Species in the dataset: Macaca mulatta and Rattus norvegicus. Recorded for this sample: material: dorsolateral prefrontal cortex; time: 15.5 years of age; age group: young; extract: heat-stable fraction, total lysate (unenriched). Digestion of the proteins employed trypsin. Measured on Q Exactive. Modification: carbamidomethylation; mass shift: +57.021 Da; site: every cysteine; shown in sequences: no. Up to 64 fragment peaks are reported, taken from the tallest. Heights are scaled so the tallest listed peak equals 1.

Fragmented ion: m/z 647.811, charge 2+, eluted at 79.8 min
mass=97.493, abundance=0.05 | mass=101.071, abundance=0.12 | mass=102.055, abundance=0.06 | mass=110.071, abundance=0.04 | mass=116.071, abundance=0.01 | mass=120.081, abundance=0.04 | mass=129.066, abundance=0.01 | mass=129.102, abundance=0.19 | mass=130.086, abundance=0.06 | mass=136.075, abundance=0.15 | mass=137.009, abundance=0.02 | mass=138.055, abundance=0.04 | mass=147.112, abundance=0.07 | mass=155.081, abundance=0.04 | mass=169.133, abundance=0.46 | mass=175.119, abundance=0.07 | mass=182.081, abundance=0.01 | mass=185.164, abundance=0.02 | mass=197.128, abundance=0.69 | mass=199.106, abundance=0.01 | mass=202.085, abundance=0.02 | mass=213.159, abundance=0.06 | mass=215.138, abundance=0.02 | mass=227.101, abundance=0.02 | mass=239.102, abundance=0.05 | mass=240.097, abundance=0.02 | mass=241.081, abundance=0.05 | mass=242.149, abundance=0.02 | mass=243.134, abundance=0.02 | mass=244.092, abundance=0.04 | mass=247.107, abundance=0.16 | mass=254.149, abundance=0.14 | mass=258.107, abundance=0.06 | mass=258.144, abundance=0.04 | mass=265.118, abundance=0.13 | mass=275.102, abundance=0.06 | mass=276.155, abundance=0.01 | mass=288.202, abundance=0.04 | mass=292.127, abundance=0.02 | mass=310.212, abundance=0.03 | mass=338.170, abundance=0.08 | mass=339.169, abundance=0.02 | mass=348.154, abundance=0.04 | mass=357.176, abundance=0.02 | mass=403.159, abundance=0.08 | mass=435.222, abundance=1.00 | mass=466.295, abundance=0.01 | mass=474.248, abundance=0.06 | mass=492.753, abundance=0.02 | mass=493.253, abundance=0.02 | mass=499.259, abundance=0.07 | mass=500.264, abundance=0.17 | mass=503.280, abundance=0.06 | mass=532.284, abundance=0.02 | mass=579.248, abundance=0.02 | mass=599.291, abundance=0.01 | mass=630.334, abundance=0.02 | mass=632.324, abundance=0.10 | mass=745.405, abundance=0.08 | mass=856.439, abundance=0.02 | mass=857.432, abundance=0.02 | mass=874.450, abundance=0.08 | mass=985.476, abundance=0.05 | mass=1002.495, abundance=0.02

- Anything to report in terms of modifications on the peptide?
  Negative.

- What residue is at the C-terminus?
  Lysine, i.e. K.

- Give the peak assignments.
  101.071: imm(Q) | 102.055: a1 | 129.102: y1-H2O | 130.086: y1-NH3 | 136.075: imm(Y) | 147.112: y1 | 258.144: y2-H2O | 265.118: a2 | 275.102: b2-H2O | 276.155: y2 | 357.176: int IEN | 403.159: b3-H2O | 492.753: y8-H2O++ | 493.253: y8-H2O++ isotope | 503.280: y4 | 632.324: y5 | 745.405: y6 | 856.439: y7-H2O | 874.450: y7 | 985.476: y8-NH3

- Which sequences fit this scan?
  EYQEIENLEK (99%)

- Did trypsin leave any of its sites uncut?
  No missed sites.

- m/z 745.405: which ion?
  m/z 745.405, ion y6, the last 6 residues (IENLEK), charge 1+.